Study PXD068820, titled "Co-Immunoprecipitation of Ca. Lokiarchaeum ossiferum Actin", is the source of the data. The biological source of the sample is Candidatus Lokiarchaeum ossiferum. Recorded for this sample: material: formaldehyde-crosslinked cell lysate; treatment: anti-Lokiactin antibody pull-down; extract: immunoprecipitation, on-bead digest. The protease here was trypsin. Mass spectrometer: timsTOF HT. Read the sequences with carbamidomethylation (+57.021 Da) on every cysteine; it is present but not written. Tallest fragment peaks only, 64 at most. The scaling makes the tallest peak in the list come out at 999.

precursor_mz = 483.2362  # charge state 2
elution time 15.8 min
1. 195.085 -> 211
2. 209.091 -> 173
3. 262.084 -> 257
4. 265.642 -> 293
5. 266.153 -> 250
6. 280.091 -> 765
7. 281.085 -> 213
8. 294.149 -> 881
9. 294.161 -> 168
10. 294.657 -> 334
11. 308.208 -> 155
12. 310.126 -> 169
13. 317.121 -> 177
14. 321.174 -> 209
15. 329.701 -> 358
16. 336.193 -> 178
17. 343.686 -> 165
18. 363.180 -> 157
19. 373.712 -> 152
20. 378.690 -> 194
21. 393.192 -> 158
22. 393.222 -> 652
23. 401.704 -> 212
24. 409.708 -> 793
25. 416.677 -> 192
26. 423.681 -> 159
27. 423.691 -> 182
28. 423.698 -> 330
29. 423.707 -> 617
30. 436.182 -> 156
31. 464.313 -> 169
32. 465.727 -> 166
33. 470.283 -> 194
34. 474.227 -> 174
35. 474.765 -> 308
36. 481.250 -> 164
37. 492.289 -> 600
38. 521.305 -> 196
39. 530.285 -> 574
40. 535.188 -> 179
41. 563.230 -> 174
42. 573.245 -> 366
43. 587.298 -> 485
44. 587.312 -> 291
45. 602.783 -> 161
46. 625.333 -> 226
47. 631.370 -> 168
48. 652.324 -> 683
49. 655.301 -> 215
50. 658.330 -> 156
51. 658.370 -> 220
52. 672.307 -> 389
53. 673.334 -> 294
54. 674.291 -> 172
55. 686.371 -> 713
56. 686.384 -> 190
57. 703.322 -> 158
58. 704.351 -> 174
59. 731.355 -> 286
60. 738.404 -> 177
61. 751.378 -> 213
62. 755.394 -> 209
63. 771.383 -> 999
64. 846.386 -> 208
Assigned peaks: 280.091 (y2), 436.182 (y4), 573.245 (y5), 672.307 (y6), 771.383 (y7), 195.085 (b2), 294.161 (b3), 393.222 (b4), 530.285 (b5), 265.642 (b5(2+)), 587.312 (b6), 686.371 (b7), 343.686 (b7(2+)), 423.707 (b8(2+)), 262.084 (y2-H2O), 474.227 (prec-H2O(2+))
First choice: GHVVHGVCT
Assignment confidence: high, 99%
Runners-up: none found
Modifications: only the fixed ones | Calculated monoisotopic mass: 964.4549 Da | Error: +3.1 ppm | Backbone bonds with an ion: 7 of 8 | Protein: Glutamate dehydrogenase (NEF87_004432, A0ABY6HZ48) | Position in protein: 166-174 | Taxon: Candidatus Lokiarchaeum | Measured neutral mass: 964.458 Da | Termini: one end was not made by the enzyme | Stretches of unproven order: G1-H2